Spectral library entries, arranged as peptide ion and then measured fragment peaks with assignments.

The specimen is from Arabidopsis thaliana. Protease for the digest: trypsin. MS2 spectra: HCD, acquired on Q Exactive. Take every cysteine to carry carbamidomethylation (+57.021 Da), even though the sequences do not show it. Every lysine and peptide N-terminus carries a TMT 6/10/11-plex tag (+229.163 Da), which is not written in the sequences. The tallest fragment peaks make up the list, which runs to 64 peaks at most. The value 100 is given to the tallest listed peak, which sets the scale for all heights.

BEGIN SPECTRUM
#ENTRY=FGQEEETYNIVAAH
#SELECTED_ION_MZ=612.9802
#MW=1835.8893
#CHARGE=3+
m/z|Height|Annotation
156.079|100|y1
136.078|85|imm(Y)
562.327|40|b3
110.073|38|imm(H)
692.377|34|
691.372|34|b4
227.117|30|y2
298.155|30|y3
434.267|26|b2
821.420|22|b5 M+1
820.416|21|b5
397.226|20|y4
230.173|20|whole tag
241.086|19|int EE-H2O
377.244|18|b1
451.295|16|
278.118|16|int YN
950.466|16|
534.332|15|a3
237.127|14|int TY-CO
200.143|14|int NI-CO
663.377|14|a4
793.424|12|
226.729|12|
213.091|10|int ET-H2O
1033.511|10|
248.184|9|
259.096|8|int EE
922.473|8|
949.454|7|b6
228.140|7|int NI
625.361|7|
195.080|7|
209.108|6|y2-H2O
792.420|6|a5
1051.511|6|
399.244|5|
327.209|5|int NIV
624.354|5|y6
510.312|5|y5
349.249|5|a1
674.344|5|b4-NH3
185.168|5|
185.096|4|
352.122|4|
1050.518|4|b7
376.282|4|
171.116|4|int VA
545.297|4|b3-NH3
158.084|4|
119.051|4|
391.205|4|int YNI
921.460|4|a6
549.297|4|
1032.507|3|b7-H2O
167.084|3|
231.102|3|int ET
324.124|3|
346.181|3|
265.124|3|int TY
1023.547|3|
202.090|3|
789.440|3|
804.409|3|
END SPECTRUM
ID confidence: confident, 99%

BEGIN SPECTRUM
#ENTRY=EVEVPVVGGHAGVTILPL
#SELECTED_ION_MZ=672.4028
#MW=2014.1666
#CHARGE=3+
m/z|Height|Annotation
229.157|100|y2
771.935|39|b14-H2O++
680.882|35|b12++
230.175|32|whole tag
686.399|32|b4
110.073|32|imm(H)
120.082|26|
561.361|25|
226.720|24|
376.279|24|
616.854|24|b10++
652.374|21|b11++
602.855|20|
828.551|18|
1095.639|17|b9
882.520|14|b6
587.328|14|b3
981.589|12|b7
618.420|11|
730.416|11|b13++
716.419|11|
183.151|10|
433.302|9|
136.077|9|
504.341|9|
248.183|8|
359.215|8|b1
617.866|8|
211.147|8|y2-H2O
375.158|8|
331.223|7|a1
505.734|7|
376.169|6|
505.329|6|
273.216|5|
658.400|5|a4
224.118|5|
1038.618|5|b8
787.536|5|
617.000|5|
638.376|5|
669.502|5|
571.256|5|
496.729|4|
759.434|4|
227.106|4|
758.932|4|
444.308|4|
570.750|4|
780.946|4|b14++
559.344|4|a3
661.345|4|
458.286|4|b2
343.256|4|
916.579|4|
529.324|3|
953.617|3|
783.454|3|b5
159.094|3|
441.707|3|
489.364|3|
197.131|3|int VP
668.507|3|
492.235|3|
END SPECTRUM
ID confidence: confident, 99%

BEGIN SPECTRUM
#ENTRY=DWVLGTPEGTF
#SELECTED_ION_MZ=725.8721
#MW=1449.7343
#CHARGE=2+
m/z|Height|Annotation
630.343|100|b3
531.273|61|b2
800.446|60|b5
743.425|60|b4
227.101|50|int PE
120.080|47|imm(F)
199.107|36|int TP
345.195|36|b1
901.493|33|b6
166.086|31|y1
284.123|30|int PEG
230.169|26|whole tag
873.499|26|a6
602.348|25|a3
306.143|23|y3-H2O
883.485|19|b6-H2O
385.170|16|int GTPE
857.473|16|
503.280|15|a2
532.257|14|
550.248|13|y5
226.714|13|
159.076|13|int GT
476.773|13|
136.075|12|
367.159|12|
267.133|11|y2
376.273|11|
720.365|10|
175.118|9|
110.071|9|
210.123|8|
238.118|8|
270.107|8|
715.432|7|a4
248.180|7|
159.092|7|imm(W)
357.174|6|
249.122|6|y2-H2O
629.344|6|
701.436|6|
197.127|5|
777.434|5|
113.071|5|
181.096|5|int TP-H2O
588.353|4|
339.166|4|
273.213|4|
530.283|4|
669.450|4|
169.134|4|
171.112|4|int LG
183.149|4|
371.172|3|
417.177|3|
141.066|3|int GT-H2O
341.145|3|
155.081|3|
153.102|3|
742.419|3|
1127.601|3|
496.219|3|
310.139|3|
1046.559|3|
END SPECTRUM
ID confidence: confident, 99%

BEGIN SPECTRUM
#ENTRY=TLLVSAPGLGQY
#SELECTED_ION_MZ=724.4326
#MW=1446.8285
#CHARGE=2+
m/z|Height|Annotation
557.394|100|b3
743.496|73|b5
656.462|73|b4
230.172|72|whole tag
155.083|63|
726.341|63|
444.309|58|b2
226.729|58|
120.082|58|
797.524|47|
186.090|44|
726.510|42|
815.537|40|
293.114|36|y2-NH3
969.606|35|
136.077|32|imm(Y)
814.539|32|b6
796.525|29|b6-H2O
268.168|28|int PGL
331.220|27|b1
169.062|26|
376.281|24|
175.121|24|
526.788|22|
248.185|22|
453.252|21|int PGLGQ
292.134|20|y2-H2O
635.333|20|
350.140|19|y3-NH3
634.330|18|y6
212.107|17|
342.219|16|
110.073|16|
325.193|16|int PGLG
182.083|14|y1
786.542|12|a6
159.094|12|
1036.450|12|
970.625|12|
171.115|12|
727.492|12|
968.601|11|b8
816.557|11|
226.697|11|
240.173|10|
299.176|10|int LGQ
115.088|10|
715.506|10|a5
769.540|10|
416.316|9|a2
216.101|9|
706.078|9|
133.063|9|
247.109|9|
365.243|8|
363.748|8|
408.230|8|
629.475|8|
332.229|8|b1 M+1
436.223|8|
297.197|8|
636.867|8|
143.121|7|
529.409|7|a3
END SPECTRUM
ID confidence: confident, 99%